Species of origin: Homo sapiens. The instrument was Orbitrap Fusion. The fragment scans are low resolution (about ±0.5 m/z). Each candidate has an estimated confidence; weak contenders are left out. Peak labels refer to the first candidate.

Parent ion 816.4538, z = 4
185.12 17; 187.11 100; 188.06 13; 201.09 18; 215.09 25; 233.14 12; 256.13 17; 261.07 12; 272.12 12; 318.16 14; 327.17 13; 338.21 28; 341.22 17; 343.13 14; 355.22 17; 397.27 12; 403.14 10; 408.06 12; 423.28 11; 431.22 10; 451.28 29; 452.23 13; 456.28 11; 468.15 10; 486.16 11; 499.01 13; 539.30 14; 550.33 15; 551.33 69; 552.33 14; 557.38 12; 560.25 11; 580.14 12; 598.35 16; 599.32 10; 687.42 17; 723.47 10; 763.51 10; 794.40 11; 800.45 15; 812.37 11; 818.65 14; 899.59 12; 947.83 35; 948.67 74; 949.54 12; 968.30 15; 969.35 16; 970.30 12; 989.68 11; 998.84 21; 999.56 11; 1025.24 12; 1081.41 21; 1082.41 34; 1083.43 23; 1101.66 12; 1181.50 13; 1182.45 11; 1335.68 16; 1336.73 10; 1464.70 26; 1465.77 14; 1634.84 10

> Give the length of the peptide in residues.
It contains 31 residues.

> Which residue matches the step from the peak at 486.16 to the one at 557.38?
The peaks are 71.22 apart, matching alanine (A) with residue mass 71.04.

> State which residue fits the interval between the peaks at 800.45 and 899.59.
The step is 99.14; valine (V) has residue mass 99.07 and matches it.

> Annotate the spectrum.
341.22 y2 +WK[+8.0142]; 551.33 y4 +PL; 687.42 y5 +K[+8.0142]; 800.45 y6 +L; 899.59 y7 +V; 1101.66 y9 +DS; 1335.68 y11 +SF; 1464.70 y12 +E; 1634.84 y14 +GI; 947.83 y16²⁺ +PY; 215.09 b2 +TI; 486.16 b5 +SAL; 557.38 b6 +A; 812.37 b9 +IAA; 1081.41 b22²⁺; 989.68 y17-H2O²⁺; 355.22 b4-H2O; 468.15 b5-H2O; 539.30 b6-H2O; 723.47 b8-H2O; 794.40 b9-H2O; 187.11 a2; 552.33 y4 M+1; 1336.73 y11 M+1

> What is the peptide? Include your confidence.
TISALAIAALAEAATPYGIESFDSVLK[+8.0142]PLWK[+8.0142]
Estimated confidence: 99%

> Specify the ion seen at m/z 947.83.
That peak, m/z 947.83, is y16²⁺: the last 16 residues (PYGIESFDSVLKPLWK), charge 2+.

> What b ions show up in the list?
b2, b5, b6, b9 and b22.

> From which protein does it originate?
Splicing factor 3B subunit 1 (SF3B1, O75533), residues 703 to 733.

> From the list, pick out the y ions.
y2, y4, y5, y6, y7, y9, y11, y12, y14 and y16.